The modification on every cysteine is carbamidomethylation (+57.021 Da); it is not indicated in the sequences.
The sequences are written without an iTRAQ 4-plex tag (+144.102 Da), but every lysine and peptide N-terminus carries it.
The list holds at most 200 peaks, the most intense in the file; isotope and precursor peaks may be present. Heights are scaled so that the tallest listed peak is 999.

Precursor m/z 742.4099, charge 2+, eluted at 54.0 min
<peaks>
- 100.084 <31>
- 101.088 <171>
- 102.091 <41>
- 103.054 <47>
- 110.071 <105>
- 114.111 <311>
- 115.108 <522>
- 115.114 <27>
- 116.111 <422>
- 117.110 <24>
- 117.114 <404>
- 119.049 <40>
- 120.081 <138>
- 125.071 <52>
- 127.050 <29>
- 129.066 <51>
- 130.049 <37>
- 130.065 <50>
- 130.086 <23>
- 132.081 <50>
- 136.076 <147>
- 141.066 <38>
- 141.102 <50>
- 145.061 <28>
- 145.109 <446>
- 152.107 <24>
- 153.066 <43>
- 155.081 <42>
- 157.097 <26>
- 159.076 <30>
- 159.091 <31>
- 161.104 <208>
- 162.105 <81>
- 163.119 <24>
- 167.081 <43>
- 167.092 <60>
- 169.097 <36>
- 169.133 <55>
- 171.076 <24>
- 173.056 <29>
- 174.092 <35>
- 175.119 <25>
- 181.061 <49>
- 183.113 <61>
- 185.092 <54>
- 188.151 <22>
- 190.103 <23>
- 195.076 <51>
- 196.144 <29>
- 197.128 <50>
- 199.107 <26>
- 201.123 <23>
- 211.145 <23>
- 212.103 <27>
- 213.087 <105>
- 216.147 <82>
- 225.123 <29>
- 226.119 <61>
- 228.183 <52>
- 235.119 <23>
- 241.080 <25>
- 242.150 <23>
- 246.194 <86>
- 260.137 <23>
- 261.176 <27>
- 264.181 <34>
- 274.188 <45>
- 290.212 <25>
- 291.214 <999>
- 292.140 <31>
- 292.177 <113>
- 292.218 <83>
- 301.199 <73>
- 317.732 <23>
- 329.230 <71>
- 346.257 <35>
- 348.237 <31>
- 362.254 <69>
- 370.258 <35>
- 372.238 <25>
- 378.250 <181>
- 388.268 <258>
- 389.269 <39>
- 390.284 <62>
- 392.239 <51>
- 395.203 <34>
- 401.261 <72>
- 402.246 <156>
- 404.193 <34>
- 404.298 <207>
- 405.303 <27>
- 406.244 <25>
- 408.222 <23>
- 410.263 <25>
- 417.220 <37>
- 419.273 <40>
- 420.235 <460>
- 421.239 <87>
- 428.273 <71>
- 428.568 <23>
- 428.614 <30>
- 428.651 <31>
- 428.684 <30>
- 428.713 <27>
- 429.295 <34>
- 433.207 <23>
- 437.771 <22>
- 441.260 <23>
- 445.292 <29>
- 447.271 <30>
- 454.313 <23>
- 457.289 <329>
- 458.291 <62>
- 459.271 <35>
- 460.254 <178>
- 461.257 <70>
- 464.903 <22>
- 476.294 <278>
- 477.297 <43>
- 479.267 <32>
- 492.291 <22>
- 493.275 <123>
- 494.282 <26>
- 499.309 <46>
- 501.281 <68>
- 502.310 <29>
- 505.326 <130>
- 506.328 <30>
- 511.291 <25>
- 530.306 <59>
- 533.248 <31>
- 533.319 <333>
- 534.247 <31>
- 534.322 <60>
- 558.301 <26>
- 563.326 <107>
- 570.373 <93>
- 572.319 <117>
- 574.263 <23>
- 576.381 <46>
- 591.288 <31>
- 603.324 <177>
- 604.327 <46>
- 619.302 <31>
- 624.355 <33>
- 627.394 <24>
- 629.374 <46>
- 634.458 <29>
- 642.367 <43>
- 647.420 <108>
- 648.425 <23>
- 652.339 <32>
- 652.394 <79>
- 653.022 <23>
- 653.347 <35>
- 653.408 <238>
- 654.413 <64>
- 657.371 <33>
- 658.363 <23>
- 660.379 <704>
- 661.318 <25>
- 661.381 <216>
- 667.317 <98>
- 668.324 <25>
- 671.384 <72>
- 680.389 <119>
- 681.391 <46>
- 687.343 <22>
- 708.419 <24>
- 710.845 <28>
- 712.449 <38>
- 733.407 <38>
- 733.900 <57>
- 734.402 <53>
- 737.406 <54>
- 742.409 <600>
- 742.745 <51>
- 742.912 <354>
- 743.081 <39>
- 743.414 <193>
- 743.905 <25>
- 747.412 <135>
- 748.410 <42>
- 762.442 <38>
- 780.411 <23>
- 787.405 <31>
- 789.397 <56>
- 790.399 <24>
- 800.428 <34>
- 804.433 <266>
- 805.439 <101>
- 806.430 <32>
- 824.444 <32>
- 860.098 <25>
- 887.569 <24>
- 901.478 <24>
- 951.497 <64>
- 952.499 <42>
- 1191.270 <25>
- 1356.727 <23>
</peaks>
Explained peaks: reporter at 114.111, reporter at 115.108, reporter at 115.114, reporter at 116.111, reporter at 117.110, reporter at 117.114, F immonium at 120.081, GS-H2O internal at 127.050, GS internal at 145.061, tag ion at 145.109, SP-CO internal at 157.097, SP-H2O internal at 167.081, SP internal at 185.092, QL internal at 242.150, a1 at 264.181, y1-NH3 at 274.188, y1 at 291.214, b1 at 292.177, y1+i at 292.218, a2 at 392.239, y2-H2O at 401.261, y2-NH3 at 402.246, y2 at 419.273, b2 at 420.235, b2+i at 421.239, y3-NH3 at 459.271, y3 at 476.294, y3+i at 477.297, a3 at 505.326, a3+i at 506.328, b3 at 533.319, b3+i at 534.322, y4 at 563.326, y5-H2O at 642.367, a4 at 652.394, y5 at 660.379, y5+i at 661.381, b4 at 680.389, b4+i at 681.391, precursor-H2O(2+) at 733.407, precursor-NH3(2+) at 733.900, precursor-NH3(2+)+i at 734.402, b5 at 737.406, precursor(2+) at 742.409, precursor(2+)+i at 742.912, precursor(2+)+2i at 743.414, y6 at 747.412, y6+i at 748.410, y7-NH3 at 787.405, y7 at 804.433, y7+i at 805.439, b6-H2O at 806.430, b6 at 824.444, y8 at 951.497, y8+i at 952.499
Peptide: FQLFGSPSGQK (confidence 0.99)
PTMs: only the fixed ones
Theoretical neutral mass: 1482.8074 Da
Intensity explained: 54%
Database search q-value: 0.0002
Protein match: Lactotransferrin (LTF, P02788)

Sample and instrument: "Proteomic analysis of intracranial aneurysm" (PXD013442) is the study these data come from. Sample origin: Homo sapiens. Sample details: material: brain vessel tissue; groups in itraq mix: control and three intracranial aneurysm subgroups (pooled). Protein cleavage by trypsin. Peptides were fragmented with HCD and the spectra were recorded on LTQ Orbitrap.